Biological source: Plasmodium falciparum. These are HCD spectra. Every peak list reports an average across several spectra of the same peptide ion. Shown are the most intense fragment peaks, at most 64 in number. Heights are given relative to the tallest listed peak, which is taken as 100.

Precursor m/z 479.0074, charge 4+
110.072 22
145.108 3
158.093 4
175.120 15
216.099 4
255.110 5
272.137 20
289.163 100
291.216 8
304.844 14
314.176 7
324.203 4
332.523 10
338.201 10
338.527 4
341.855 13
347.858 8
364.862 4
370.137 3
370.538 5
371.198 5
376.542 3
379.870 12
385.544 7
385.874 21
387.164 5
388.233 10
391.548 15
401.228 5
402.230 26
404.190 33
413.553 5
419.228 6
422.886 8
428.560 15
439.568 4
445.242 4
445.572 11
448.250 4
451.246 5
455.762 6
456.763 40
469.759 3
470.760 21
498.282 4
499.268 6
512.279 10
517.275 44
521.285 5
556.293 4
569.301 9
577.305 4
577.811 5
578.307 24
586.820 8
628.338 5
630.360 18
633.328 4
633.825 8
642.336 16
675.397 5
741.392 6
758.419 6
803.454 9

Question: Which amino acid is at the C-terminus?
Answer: Arginine (R).

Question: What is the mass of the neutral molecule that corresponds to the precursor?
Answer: From (m/z − 1.00728) × 4 we get 1912.000 Da.

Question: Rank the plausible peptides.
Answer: (+144.10)-EK(+144.10)EQHTNQLIDNR
ID confidence: high, 99%

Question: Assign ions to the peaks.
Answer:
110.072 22 immonium H
145.108 3 cleaved tag
158.093 4 y1-NH3
175.120 15 y1
216.099 4 TN internal
255.110 5 ?
272.137 20 y2-NH3
289.163 100 y2
291.216 8 ?
304.844 14 ?
314.176 7 b5³⁺
324.203 4 ?
332.523 10 ?
338.201 10 b3²⁺
338.527 4 ?
341.855 13 ?
347.858 8 b6³⁺
364.862 4 ?
370.137 3 ?
370.538 5 ?
371.198 5 y6-NH3²⁺
376.542 3 ?
379.870 12 ?
385.544 7 ?
385.874 21 b7³⁺
387.164 5 y3-NH3
388.233 10 ?
391.548 15 ?
401.228 5 ?
402.230 26 b4²⁺
404.190 33 y3
413.553 5 ?
419.228 6 ?
422.886 8 ?
428.560 15 b8³⁺
439.568 4 ?
445.242 4 ?
445.572 11 ?
448.250 4 ?
451.246 5 ?
455.762 6 ?
456.763 40 ?
469.759 3 ?
470.760 21 b5²⁺
498.282 4 ?
499.268 6 y4-H2O
512.279 10 b6-H2O²⁺
517.275 44 y4
521.285 5 b6²⁺
556.293 4 ?
569.301 9 b7-H2O²⁺
577.305 4 ?
577.811 5 ?
578.307 24 b7²⁺
586.820 8 ?
628.338 5 ?
630.360 18 y5
633.328 4 b8-H2O²⁺
633.825 8 b8-NH3²⁺
642.336 16 b8²⁺
675.397 5 b3
741.392 6 y6-NH3
758.419 6 y6
803.454 9 b4

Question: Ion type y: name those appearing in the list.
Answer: y1, y2, y3, y4, y5 and y6.